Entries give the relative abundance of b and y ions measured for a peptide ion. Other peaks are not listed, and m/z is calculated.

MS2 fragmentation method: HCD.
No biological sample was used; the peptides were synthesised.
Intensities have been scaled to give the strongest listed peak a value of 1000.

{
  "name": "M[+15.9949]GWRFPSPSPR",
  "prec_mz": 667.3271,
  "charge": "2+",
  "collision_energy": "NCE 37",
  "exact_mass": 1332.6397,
  "productMz": [175.119,272.172,456.257,472.259,543.289,547.245,565.299,593.809,640.341,694.313,787.410,878.398,1062.483,1129.590],
  "height": [350,210,130,70,90,50,40,300,1000,40,520,60,100,80],
  "assignment": ["y1","y2","y4","y8²⁺","y5","b4","y9²⁺","y10²⁺","y6","b5","y7","b7","b9","y9"]
}

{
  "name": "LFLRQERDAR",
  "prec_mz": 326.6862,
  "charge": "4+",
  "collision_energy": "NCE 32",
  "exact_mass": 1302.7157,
  "productMz": [175.119,246.156,259.146,261.160,310.834,323.667,348.528,361.183,387.696,397.551,517.284],
  "height": [110,670,70,20,20,20,310,90,70,1000,20],
  "assignment": ["y1","y2","y4²⁺","b2","y7³⁺","y5²⁺","y8³⁺","y3","y6²⁺","y9³⁺","y4"]
}

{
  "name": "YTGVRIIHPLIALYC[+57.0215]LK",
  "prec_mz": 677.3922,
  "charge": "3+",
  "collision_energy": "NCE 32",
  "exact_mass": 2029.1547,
  "productMz": [147.113,260.197,265.118,345.700,420.228,470.772,519.298,545.820,575.840,577.309,583.291,614.350,632.382,667.901,690.393,696.375,724.443,767.412,803.477,805.484,805.974,880.496,883.529,885.990,934.053,940.536,942.532,993.580,1090.633],
  "height": [120,100,30,10,150,410,180,260,330,60,190,50,190,360,60,200,140,510,340,20,70,570,80,40,30,1000,130,160,170],
  "assignment": ["y1","y2","b2","b6²⁺","y3","b8²⁺","b9²⁺","y9²⁺","b10²⁺","b5","y4","y10²⁺","b11²⁺","b12²⁺","b6","y5","b13²⁺","y6","b7","y13²⁺","b14²⁺","y7","y15²⁺","b15²⁺","y16²⁺","b8","b16²⁺","y8","y9"]
}

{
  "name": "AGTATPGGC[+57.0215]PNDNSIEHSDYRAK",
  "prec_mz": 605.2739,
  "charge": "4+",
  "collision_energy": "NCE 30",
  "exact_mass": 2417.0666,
  "productMz": [147.113,230.114,301.151,402.198,438.720,503.241,537.314,549.257,559.783,602.601,603.299,660.321,672.966,706.648,717.834,739.373,773.325,774.856,823.382,876.432,931.908,960.419,1005.475,1008.945],
  "height": [30,80,50,120,50,30,150,460,30,50,80,140,790,120,130,110,40,170,1000,80,60,80,60,30],
  "assignment": ["y1","b3","b4","b5","y7²⁺","y8²⁺","y4","y14³⁺","y9²⁺","y15³⁺","y10²⁺","y11²⁺","y18³⁺","y19³⁺","y12²⁺","y6","b9","y13²⁺","y14²⁺","y7","y16²⁺","y17²⁺","y8","y18²⁺"]
}